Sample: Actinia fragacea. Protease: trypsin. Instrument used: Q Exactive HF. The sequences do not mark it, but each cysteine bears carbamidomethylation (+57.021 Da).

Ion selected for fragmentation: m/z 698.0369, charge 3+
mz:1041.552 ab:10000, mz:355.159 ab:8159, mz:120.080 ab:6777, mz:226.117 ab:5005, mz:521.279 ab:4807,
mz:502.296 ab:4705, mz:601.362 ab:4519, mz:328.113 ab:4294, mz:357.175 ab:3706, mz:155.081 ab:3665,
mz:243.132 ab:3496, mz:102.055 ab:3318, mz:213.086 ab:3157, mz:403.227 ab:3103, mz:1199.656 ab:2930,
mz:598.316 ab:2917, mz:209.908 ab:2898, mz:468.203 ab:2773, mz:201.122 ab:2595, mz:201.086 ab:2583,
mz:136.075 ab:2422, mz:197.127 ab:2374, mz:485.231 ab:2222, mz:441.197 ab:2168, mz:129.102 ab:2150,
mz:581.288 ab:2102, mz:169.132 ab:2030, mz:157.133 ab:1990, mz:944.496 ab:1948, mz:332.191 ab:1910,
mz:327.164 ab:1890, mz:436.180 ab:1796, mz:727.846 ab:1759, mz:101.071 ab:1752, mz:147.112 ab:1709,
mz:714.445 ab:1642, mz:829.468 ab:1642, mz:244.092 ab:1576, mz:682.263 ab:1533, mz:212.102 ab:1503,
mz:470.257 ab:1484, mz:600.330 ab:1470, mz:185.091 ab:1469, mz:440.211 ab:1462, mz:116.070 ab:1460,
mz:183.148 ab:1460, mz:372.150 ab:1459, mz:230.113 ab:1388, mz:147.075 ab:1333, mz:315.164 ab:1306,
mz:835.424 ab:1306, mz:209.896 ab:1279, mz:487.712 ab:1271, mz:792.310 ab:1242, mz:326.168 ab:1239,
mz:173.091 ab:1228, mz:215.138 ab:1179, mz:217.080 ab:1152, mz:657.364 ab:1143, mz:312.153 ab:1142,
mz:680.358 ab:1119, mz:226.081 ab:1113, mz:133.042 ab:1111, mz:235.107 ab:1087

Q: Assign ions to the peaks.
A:
m/z 101.071: a1
m/z 102.055: imm. E
m/z 129.102: y1-H2O
m/z 147.112: y1
m/z 201.122: y2-NH3
m/z 226.081: b2-NH3
m/z 226.117: int. PGA
m/z 315.164: y3-NH3
m/z 328.113: int. PDD
m/z 332.191: y3
m/z 355.159: int. PGAE
m/z 357.175: int. NEL
m/z 372.150: b3
m/z 403.227: y4
m/z 441.197: int. PDDI
m/z 468.203: b4-NH3
m/z 470.257: int. NELL
m/z 485.231: b4
m/z 502.296: y5
m/z 521.279: y10 2+
m/z 581.288: b5-NH3
m/z 598.316: b5
m/z 601.362: y6
m/z 680.358: b6-NH3
m/z 714.445: y7
m/z 829.468: y8
m/z 944.496: y9
m/z 1041.552: y10

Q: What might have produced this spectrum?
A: QNELLVPGAEPDDIVVANAK
Confidence: 0.99
Lower-ranked matches: none

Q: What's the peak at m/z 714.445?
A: For m/z 714.445, the assignment is y7: the last 7 residues (IVVANAK), charge 1+.

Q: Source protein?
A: Protein phosphatase 1 regulatory subunit 12B-like (LOC116303721, A0A6P8IQ22, Actinia tenebrosa), residues 159 to 178.

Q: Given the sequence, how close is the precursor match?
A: The calculated m/z equals 698.0355; accordingly, the error equals +1.9 ppm.